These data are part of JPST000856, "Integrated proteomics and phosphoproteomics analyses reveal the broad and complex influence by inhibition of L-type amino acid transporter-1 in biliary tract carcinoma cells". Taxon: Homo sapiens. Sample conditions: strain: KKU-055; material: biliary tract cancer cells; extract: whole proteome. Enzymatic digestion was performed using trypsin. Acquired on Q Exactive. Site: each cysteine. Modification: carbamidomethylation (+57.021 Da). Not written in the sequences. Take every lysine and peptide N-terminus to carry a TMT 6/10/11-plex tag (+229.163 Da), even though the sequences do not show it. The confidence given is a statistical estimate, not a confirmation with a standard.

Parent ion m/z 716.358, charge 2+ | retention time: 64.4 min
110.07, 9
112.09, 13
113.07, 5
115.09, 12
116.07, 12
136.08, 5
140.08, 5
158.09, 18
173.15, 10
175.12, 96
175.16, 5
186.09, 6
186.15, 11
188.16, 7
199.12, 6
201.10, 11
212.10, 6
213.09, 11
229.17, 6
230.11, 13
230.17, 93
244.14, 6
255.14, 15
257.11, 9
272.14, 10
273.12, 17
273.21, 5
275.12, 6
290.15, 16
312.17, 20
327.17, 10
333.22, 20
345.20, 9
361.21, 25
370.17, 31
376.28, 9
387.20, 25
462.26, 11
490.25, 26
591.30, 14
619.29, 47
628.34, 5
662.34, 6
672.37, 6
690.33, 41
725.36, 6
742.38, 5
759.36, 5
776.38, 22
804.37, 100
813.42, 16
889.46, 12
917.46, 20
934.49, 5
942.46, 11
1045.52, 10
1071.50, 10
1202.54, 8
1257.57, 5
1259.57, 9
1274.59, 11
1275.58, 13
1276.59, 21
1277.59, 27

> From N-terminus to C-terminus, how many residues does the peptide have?
Peptide length = 10 residues.

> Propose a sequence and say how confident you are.
MEEANIQPN[Deamidated]R, probability 99%

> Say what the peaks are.
| m/z | ion |
|---|---|
| 112.09 | R-17 immonium |
| 158.09 | y1-17 |
| 175.12 | y1 |
| 186.09 | AN internal |
| 213.09 | PN[Deamidated] internal |
| 230.17 | whole tag |
| 272.14 | y2-18 |
| 273.12 | y2-17 |
| 290.15 | y2 |
| 333.22 | a1 |
| 361.21 | b1 |
| 370.17 | y3-17 |
| 387.20 | y3 |
| 462.26 | a2 |
| 490.25 | b2 |
| 591.30 | a3 |
| 619.29 | b3 |
| 628.34 | y5 |
| 662.34 | a4 |
| 690.33 | b4 |
| 725.36 | y6-17 |
| 742.38 | y6 |
| 776.38 | a5 |
| 804.37 | b5 |
| 813.42 | y7 |
| 889.46 | a6 |
| 917.46 | b6 |
| 942.46 | y8 |
| 1045.52 | b7 |
| 1071.50 | y9 |

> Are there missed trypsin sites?
None.